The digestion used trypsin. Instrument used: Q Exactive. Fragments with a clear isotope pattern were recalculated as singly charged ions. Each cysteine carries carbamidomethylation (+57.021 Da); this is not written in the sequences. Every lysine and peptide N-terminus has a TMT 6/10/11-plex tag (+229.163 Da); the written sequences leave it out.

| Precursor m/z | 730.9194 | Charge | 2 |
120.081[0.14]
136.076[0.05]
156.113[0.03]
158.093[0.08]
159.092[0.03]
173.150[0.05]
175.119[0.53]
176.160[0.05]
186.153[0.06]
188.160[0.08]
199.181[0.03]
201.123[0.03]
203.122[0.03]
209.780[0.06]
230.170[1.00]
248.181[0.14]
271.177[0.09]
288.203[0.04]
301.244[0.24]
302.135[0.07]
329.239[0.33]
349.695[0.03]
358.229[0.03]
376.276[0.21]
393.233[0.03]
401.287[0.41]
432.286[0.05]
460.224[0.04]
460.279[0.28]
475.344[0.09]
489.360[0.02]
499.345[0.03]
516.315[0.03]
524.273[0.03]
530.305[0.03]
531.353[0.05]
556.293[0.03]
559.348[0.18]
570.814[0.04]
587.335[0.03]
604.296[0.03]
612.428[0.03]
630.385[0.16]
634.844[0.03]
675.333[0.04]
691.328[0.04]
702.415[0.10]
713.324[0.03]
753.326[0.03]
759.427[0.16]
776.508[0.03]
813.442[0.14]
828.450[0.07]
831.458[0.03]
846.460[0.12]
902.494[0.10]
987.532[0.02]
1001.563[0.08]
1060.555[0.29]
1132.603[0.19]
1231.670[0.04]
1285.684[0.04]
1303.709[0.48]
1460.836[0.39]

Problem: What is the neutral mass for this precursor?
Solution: 1459.824 Da, found by subtracting 1.00728 from the m/z and multiplying the difference by 2.

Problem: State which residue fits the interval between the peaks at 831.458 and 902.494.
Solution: Gap of 71.036 observed, consistent with residue mass 71.037 for alanine (A).

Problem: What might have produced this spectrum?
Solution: VMVAESVDILR
Confidence in the match: almost certain

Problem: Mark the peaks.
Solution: {"158.093": "y1-17", "175.119": "y1", "230.170": "tag ion", "271.177": "y2-17", "288.203": "y2", "301.244": "a1", "302.135": "internal SVD", "329.239": "b1", "401.287": "y3", "432.286": "a2", "460.279": "b2", "516.315": "y4", "531.353": "a3", "559.348": "b3", "630.385": "b4", "702.415": "y6", "759.427": "b5", "813.442": "y7-18", "828.450": "b6-18", "831.458": "y7", "846.460": "b6", "902.494": "y8", "1001.563": "y9", "1060.555": "b8", "1132.603": "y10", "1460.836": "precursor"}

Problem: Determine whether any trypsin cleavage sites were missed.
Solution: No missed sites.

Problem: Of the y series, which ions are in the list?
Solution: y1, y2, y3, y4, y6, y7, y8, y9 and y10.

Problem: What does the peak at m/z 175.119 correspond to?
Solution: You are looking at y1 at m/z 175.119, which corresponds to the last residue (R), charge 1+.